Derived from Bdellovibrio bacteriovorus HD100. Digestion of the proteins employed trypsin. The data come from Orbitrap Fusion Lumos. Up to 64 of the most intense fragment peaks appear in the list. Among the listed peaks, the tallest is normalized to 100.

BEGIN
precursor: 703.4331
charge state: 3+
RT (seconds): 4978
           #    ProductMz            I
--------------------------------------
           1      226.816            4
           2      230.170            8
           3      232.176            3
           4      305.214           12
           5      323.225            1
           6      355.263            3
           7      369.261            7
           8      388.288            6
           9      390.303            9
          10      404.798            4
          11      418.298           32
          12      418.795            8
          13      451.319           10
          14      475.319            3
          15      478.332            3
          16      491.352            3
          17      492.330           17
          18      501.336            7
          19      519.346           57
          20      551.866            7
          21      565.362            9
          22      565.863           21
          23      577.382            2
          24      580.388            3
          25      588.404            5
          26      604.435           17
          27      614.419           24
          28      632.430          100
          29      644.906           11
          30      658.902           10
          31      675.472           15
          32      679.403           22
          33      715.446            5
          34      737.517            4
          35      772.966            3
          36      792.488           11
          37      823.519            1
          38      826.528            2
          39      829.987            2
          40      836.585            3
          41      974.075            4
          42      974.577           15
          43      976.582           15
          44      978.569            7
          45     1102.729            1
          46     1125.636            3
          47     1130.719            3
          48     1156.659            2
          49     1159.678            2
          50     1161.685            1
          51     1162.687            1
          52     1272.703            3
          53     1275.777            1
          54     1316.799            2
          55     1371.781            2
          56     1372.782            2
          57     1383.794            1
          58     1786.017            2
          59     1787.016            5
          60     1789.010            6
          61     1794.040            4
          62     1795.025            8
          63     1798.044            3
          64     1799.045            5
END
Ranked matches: {"[TMTpro]-K[TMTpro]VFFWINNK[TMTpro]": "secure"}
Modified residues: a TMTpro tag on the N-terminus, a TMTpro tag on K1 and a TMTpro tag on K9
Explained intensity: 28%
Bonds covered: 8 of 8
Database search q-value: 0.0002
Protein: NADH dehydrogenase I chain G (nuoG, Q6MIR8)
Location: 315-323
Taxon: Bdellovibrio bacteriovorus
Neutral mass: 2107.277 Da
Order not shown by the fragments: none
Ion assignments:
y1	451.319
y2	565.362
y3	679.403
y4	792.488
y5	978.569
y6	1125.636
y7	1272.703
y8	1371.781
b1	737.517
b1^2+	369.261
b2	836.585
b2^2+	418.795
b3^2+	492.330
b4	1130.719
b4^2+	565.863
b5	1316.799
b5^2+	658.902
b6^2+	715.446
a4	1102.729
intact tag	305.214
y8 13C	1372.782